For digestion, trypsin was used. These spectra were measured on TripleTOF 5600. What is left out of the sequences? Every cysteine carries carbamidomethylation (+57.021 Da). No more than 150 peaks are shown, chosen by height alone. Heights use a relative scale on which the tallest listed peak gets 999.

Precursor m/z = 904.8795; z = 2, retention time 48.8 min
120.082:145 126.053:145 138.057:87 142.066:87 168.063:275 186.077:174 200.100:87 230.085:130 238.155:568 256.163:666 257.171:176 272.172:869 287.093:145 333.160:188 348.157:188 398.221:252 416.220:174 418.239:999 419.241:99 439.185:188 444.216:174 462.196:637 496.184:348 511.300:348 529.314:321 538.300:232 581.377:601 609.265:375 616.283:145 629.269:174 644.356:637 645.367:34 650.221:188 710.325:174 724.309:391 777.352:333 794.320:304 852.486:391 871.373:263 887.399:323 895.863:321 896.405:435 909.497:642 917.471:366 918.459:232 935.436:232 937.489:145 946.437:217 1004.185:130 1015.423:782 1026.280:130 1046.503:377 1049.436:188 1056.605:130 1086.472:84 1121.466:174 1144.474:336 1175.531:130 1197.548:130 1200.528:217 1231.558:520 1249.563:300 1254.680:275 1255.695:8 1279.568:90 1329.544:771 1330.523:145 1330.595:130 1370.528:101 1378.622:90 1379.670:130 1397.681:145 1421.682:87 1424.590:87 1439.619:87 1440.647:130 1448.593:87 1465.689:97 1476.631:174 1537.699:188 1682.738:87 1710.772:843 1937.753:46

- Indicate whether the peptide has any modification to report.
  Yes. The peptide carries the following: phosphorylation on S15.

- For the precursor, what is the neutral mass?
  (m/z − 1.00728) × 2 = 1807.744 Da.

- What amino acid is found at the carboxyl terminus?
  Arginine [R].

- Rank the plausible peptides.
  SSASFGQEGSFDLGS[Phospho]PR 0.99

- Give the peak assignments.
  120.082 = imm F, 272.172 = y2, 398.221 = y4-H3PO4, 462.196 = b5-H2O, 496.184 = y4, 511.300 = y5-H3PO4, 609.265 = y5, 616.283 = y12-H3PO4^2+, 724.309 = y6, 794.320 = b8, 871.373 = y7, 895.863 = precursor-H2O^2+, 1015.423 = y9, 1046.503 = y10-H3PO4, 1144.474 = y10, 1231.558 = y12-H3PO4, 1329.544 = y12, 1378.622 = y13-H3PO4, 1439.619 = b15-H3PO4, 1465.689 = y14-H3PO4, 1476.631 = y13

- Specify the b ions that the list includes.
  b8.

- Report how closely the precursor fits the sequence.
  Computed m/z 904.8780, giving +1.7 ppm error.

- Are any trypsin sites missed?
  None present.